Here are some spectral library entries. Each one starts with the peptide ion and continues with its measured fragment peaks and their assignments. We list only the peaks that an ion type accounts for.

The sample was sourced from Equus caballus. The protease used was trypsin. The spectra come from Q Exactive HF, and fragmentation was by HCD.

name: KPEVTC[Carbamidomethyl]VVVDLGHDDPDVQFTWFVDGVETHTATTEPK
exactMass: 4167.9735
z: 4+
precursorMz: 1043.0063
|Peak|Product m/z|Relative intensity|assignment|
|---:|---:|---:|---:|
|1|326.172|10|int(PEV)|
|2|355.200|16|b3|
|3|454.268|12|b4|
|4|575.306|12|y5|
|5|635.820|33|y12²⁺|
|6|646.344|14|y6|
|7|693.333|14|y13²⁺|
|8|742.864|12|y14²⁺|
|9|747.390|25|y7|
|10|775.390|18|b14²⁺|
|11|784.714|10|b21³⁺|
|12|814.416|18|b7|
|13|816.403|20|y15²⁺|
|14|832.904|50|b15²⁺|
|15|884.452|31|y8|
|16|909.442|11|y16²⁺|
|17|913.486|18|b8|
|18|938.946|55|b17²⁺|
|19|985.498|32|y9|
|20|988.480|64|b18²⁺|
|21|1012.557|15|b9|
|22|1038.496|15|precursor-H2O⁴⁺|
|23|1038.749|25|precursor-NH3⁴⁺|
|24|1039.000|42|precursor-NH3⁴⁺ isotope|
|25|1052.510|66|b19²⁺|
|26|1114.542|65|y10|
|27|1126.046|28|b20²⁺|
|28|1127.577|45|b10|
|29|1167.571|50|b21-H2O²⁺|
|30|1176.575|46|b21²⁺|
|31|1213.608|16|y11|
|32|1240.660|14|b11|
|33|1253.113|23|y22²⁺|
|34|1260.610|11|b22-H2O²⁺|
|35|1269.611|20|b22²⁺|
|36|1270.627|74|y12|
|37|1297.677|19|b12|
|38|1343.151|13|b23²⁺|
|39|1368.636|16|y13-NH3|
|40|1385.662|100|y13|
|41|1450.186|10|b25²⁺|
|42|1484.731|63|y14|
|43|1631.798|46|y15|
|44|1664.805|14|b15|
|45|1817.891|18|y16|
|46|1918.941|11|y17|
Conf.: 99%

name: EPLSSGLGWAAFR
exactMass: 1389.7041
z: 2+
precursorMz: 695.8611
|Peak|Product m/z|Relative intensity|assignment|
|---:|---:|---:|---:|
|1|102.056|10|a1|
|2|120.082|100|imm. F|
|3|143.119|12|int(GL-CO)|
|4|159.092|14|imm. W|
|5|171.114|12|int(GL)|
|6|173.129|28|int(LS-CO)|
|7|175.120|36|y1|
|8|183.114|11|int(LS-H2O)|
|9|183.150|15|int(PL-CO)|
|10|191.119|19|int(AF-CO)|
|11|199.109|24|a2|
|12|201.124|19|int(LS)|
|13|209.093|32|b2-H2O|
|14|211.145|10|int(PL)|
|15|219.114|27|int(AF)|
|16|227.104|14|b2|
|17|244.110|16|int(GW)|
|18|322.185|20|y2|
|19|393.227|18|y3|
|20|409.210|31|b4-H2O|
|21|464.264|33|y4|
|22|650.345|18|y5|
|23|707.365|89|y6|
|24|820.450|21|y7|
|25|877.472|71|y8|
|26|964.503|68|y9|
|27|1051.536|77|y10|
|28|1164.621|23|y11|
Conf.: 99%

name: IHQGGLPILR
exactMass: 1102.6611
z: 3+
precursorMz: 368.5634
|Peak|Product m/z|Relative intensity|assignment|
|---:|---:|---:|---:|
|1|84.045|10|imm. Q-NH3|
|2|86.097|100|imm. L/I|
|3|101.072|7|imm. Q|
|4|110.072|13|imm. H|
|5|158.093|2|y1-NH3|
|6|175.120|21|y1|
|7|183.150|17|int(LP-CO)|
|8|211.145|7|int(LP)|
|9|223.157|2|a2|
|10|228.135|11|int(GGL)|
|11|243.110|3|int(QGG)|
|12|249.675|45|y4²⁺|
|13|251.152|18|b2|
|14|266.126|3|int(HQ)|
|15|271.179|6|y2-NH3|
|16|288.204|23|y2|
|17|379.210|10|b3|
|18|380.170|4|int(HQGG)|
|19|401.289|29|y3|
|20|465.261|6|a5|
|21|476.228|3|b5-NH3|
|22|481.316|4|y4-NH3|
|23|493.254|25|b5|
|24|498.342|51|y4|
|25|578.343|5|a6|
|26|606.339|8|b6|
Conf.: 99%

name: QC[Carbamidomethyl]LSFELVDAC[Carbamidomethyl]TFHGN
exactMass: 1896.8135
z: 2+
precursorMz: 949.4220
|Peak|Product m/z|Relative intensity|assignment|
|---:|---:|---:|---:|
|1|173.129|12|int(LS-CO)|
|2|195.089|38|int(HG)|
|3|201.124|17|int(LS)|
|4|235.109|14|int(SF)|
|5|261.103|18|a2|
|6|271.087|26|b2-H2O|
|7|272.071|66|b2-NH3|
|8|277.120|18|int(FE)|
|9|289.098|89|b2|
|10|327.143|96|y3|
|11|342.159|16|int(FHG)|
|12|364.150|19|int(SFE)|
|13|384.172|21|b3-H2O|
|14|385.155|53|b3-NH3|
|15|402.183|42|b3|
|16|471.203|23|b4-H2O|
|17|472.189|45|b4-NH3|
|18|474.211|25|y4|
|19|477.237|14|int(LSFE)|
|20|489.213|13|b4|
|21|575.259|30|y5|
|22|619.256|13|b5-NH3|
|23|735.289|32|y6|
|24|747.314|17|b6-H2O|
|25|748.303|25|b6-NH3|
|26|789.302|13|y7-NH3|
|27|806.328|58|y7|
|28|860.399|15|b7-H2O|
|29|904.335|12|y8-NH3|
|30|921.355|100|y8|
|31|940.404|31|precursor-H2O²⁺|
|32|1020.426|75|y9|
|33|1074.496|14|b9-H2O|
|34|1133.510|65|y10|
|35|1244.537|13|y11-H2O|
|36|1262.557|47|y11|
|37|1409.622|36|y12|
|38|1479.636|11|y13-NH3|
|39|1496.659|53|y13|
|40|1609.742|27|y14|
Conf.: 99%

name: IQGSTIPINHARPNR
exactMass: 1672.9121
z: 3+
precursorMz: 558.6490
|Peak|Product m/z|Relative intensity|assignment|
|---:|---:|---:|---:|
|1|175.120|8|y1|
|2|186.089|3|int(QG)|
|3|225.124|9|b2-NH3|
|4|228.099|4|int(GST-H2O)|
|5|242.151|13|b2|
|6|246.109|3|int(GST)|
|7|299.173|3|b3|
|8|386.212|4|y3|
|9|529.288|7|y9-NH3²⁺|
|10|537.802|41|y9²⁺|
|11|594.341|7|y10²⁺|
|12|644.867|9|b12²⁺|
|13|688.380|8|y12²⁺|
|14|707.895|4|y13-H2O²⁺|
|15|708.390|11|y13-NH3²⁺|
|16|716.895|100|y13²⁺|
|17|772.408|11|y14-NH3²⁺|
|18|772.913|14|y14-NH3²⁺ isotope|
|19|780.929|12|y14²⁺|
|20|1057.571|6|y9-NH3|
|21|1074.596|4|y9|
|22|1075.602|4|y9 isotope|
Conf.: 99%

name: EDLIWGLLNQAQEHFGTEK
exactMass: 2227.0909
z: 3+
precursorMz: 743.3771
|Peak|Product m/z|Relative intensity|assignment|
|---:|---:|---:|---:|
|1|159.092|25|imm. W|
|2|171.114|22|int(GL)|
|3|203.104|10|int(TE-CO)|
|4|217.082|12|a2|
|5|227.066|21|b2-H2O|
|6|228.135|11|int(LN)|
|7|231.098|17|int(TE)|
|8|244.110|32|int(WG)|
|9|245.078|100|b2|
|10|258.145|8|y2-H2O|
|11|284.199|8|int(GLL)|
|12|330.167|15|a3|
|13|340.152|21|b3-H2O|
|14|357.194|37|int(IWG)|
|15|358.162|75|b3|
|16|434.226|14|y4|
|17|453.240|9|b4-H2O|
|18|471.245|11|b4|
|19|581.296|25|y5|
|20|639.318|8|b5-H2O|
|21|644.802|17|y11²⁺|
|22|701.345|32|y12²⁺|
|23|718.351|26|y6|
|24|757.883|10|y13²⁺|
|25|777.886|11|y14-NH3²⁺|
|26|786.398|44|y14²⁺|
|27|847.395|19|y7|
|28|870.927|23|y15-NH3²⁺|
|29|879.438|48|y15²⁺|
|30|935.978|8|y16²⁺|
|31|958.433|10|y8-NH3|
|32|975.458|28|y8|
|33|1046.495|50|y9|
|34|1157.535|14|y10-NH3|
|35|1174.556|20|y10|
|36|1271.575|11|y11-NH3|
|37|1288.599|51|y11|
|38|1401.687|18|y12|
Conf.: 99%